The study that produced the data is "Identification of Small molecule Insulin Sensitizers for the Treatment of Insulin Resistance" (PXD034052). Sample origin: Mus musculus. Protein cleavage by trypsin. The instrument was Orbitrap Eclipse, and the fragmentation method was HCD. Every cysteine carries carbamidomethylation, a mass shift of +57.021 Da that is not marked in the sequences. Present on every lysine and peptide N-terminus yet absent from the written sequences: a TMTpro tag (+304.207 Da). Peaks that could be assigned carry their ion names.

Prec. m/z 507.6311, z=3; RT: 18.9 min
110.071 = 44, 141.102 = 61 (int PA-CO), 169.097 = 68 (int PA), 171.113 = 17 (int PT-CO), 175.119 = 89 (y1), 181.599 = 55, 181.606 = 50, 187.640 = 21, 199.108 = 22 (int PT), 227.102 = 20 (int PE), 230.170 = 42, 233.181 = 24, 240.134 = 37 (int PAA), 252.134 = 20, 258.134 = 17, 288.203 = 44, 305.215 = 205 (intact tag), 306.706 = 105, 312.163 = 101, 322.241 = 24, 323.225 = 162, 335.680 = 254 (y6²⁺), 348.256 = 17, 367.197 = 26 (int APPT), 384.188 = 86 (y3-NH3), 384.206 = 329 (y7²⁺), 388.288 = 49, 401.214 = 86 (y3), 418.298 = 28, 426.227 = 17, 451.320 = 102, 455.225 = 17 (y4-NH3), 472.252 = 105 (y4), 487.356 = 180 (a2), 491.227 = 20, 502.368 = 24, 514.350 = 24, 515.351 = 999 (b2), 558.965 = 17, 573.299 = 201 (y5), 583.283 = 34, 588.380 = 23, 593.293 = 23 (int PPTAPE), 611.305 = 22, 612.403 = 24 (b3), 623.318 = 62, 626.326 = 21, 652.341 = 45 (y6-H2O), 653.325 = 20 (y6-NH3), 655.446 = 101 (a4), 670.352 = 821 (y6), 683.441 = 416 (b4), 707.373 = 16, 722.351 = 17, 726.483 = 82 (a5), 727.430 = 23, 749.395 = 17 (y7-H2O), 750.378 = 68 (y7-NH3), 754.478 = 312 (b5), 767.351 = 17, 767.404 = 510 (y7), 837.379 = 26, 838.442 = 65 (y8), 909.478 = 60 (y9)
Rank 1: PLPAAPPTAPER
Est. probability: 0.99
Elemental formula: C63[13C]7H114N16[15N]2O19 | Theoretical neutral mass: 1519.8683 Da | Mass error: +2.1 ppm | Intensity explained: 81% | Bond coverage: 9 of 11 | Protein match: Reticulon-4 (Rtn4, Q99P72) | Species: Mus musculus | Precursor neutral mass: 1519.871 Da